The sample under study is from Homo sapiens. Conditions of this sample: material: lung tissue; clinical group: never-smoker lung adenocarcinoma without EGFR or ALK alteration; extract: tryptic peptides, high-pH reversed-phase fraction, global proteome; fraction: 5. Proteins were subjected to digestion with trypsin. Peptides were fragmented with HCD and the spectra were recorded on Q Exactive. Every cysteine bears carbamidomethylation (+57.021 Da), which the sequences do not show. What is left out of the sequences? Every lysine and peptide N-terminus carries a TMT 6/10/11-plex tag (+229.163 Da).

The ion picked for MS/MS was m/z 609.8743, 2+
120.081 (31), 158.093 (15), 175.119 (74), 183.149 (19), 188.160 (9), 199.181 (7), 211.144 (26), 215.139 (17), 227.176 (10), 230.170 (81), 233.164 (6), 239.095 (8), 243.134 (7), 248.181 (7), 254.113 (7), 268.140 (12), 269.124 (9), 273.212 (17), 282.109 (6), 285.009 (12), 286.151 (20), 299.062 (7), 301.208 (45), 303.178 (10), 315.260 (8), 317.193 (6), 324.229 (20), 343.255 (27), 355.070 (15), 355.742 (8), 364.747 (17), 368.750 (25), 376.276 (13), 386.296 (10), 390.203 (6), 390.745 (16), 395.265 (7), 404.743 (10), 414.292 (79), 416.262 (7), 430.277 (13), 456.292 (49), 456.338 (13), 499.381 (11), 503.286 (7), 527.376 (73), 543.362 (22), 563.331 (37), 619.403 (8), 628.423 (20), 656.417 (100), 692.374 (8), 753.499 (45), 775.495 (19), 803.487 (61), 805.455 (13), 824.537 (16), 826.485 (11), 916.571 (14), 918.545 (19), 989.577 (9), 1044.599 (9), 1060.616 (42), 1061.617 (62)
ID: ALLEFLQR (0.99)
Elemental formula: C54[13C]4H96N13[15N]O14
Theoretical neutral mass: 1217.7335 Da
Error: +0.5 ppm
Share of listed intensity explained: 58%
Bonds covered: 7 of 7
Protein match: Rho GTPase-activating protein 18 (ARHGAP18, Q8N392)
Residues: 456-463
Measured neutral mass: 1217.734 Da
Residues whose order the peaks leave open: none
Peak assignments:
120.081,immonium F
158.093,y1-NH3
175.119,y1
199.181,int LL-CO
215.139,int LE-CO
227.176,int LL
230.170,whole tag
243.134,int LE
273.212,a1
286.151,y2-NH3
301.208,b1
303.178,y2
386.296,a2
390.203,int LEF
414.292,b2
416.262,y3
499.381,a3
503.286,int LLEF
527.376,b3
563.331,y4
628.423,a4
656.417,b4
692.374,y5
775.495,a5
803.487,b5
805.455,y6
916.571,b6
918.545,y7